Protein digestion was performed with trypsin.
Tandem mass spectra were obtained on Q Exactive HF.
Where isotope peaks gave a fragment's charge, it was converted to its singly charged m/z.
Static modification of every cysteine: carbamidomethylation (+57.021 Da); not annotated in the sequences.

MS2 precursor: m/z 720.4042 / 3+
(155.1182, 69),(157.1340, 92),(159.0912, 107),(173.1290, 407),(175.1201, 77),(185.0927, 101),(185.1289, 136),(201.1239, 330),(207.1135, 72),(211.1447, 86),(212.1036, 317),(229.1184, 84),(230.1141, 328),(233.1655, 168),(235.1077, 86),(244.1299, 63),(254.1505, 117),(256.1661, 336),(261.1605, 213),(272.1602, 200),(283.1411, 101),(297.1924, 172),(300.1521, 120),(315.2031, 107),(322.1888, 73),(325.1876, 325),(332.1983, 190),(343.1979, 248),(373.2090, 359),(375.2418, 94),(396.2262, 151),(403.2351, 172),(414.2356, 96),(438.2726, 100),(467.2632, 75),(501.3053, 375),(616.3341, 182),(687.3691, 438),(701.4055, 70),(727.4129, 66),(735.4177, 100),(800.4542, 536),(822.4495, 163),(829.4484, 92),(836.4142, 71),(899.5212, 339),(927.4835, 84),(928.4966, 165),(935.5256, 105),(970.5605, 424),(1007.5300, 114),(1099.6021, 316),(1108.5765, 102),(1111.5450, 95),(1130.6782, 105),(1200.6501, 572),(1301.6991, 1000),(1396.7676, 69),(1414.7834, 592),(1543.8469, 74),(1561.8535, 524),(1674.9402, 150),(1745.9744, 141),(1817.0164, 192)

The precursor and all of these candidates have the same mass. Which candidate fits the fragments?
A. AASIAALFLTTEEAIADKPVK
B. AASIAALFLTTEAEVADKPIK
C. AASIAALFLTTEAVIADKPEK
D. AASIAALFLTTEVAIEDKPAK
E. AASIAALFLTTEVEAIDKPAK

C; AASIAALFLTTEAVIADKPEK.

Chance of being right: 99%
Matched peaks: [(373.2090, "y3 +PEK"), (501.3053, "y4 +K"), (616.3341, "y5 +D"), (687.3691, "y6 +A"), (800.4542, "y7 +I"), (899.5212, "y8 +V"), (970.5605, "y9 +A"), (1099.6021, "y10 +E"), (1200.6501, "y11 +T"), (1301.6991, "y12 +T"), (1414.7834, "y13 +L"), (1561.8535, "y14 +F"), (1674.9402, "y15 +L"), (1745.9744, "y16 +A"), (1817.0164, "y17 +A"), (230.1141, "b3 +AAS"), (343.1979, "b4 +I"), (414.2356, "b5 +A"), (1396.7676, "y13-H2O"), (212.1036, "b3-H2O"), (325.1876, "b4-H2O"), (396.2262, "b5-H2O"), (467.2632, "b6-H2O"), (727.4129, "b8-H2O"), (315.2031, "a4"), (157.1340, "int(IA-CO)"), (173.1290, "int(SI-CO)"), (185.1289, "int(IA)"), (201.1239, "int(SI)"), (233.1655, "int(LF-CO)"), (244.1299, "int(DK)"), (254.1505, "int(ASI-H2O)"), (256.1661, "int(IAA)"), (261.1605, "int(LF)"), (272.1602, "int(ASI)"), (332.1983, "int(ALF)"), (403.2351, "int(AALF)")]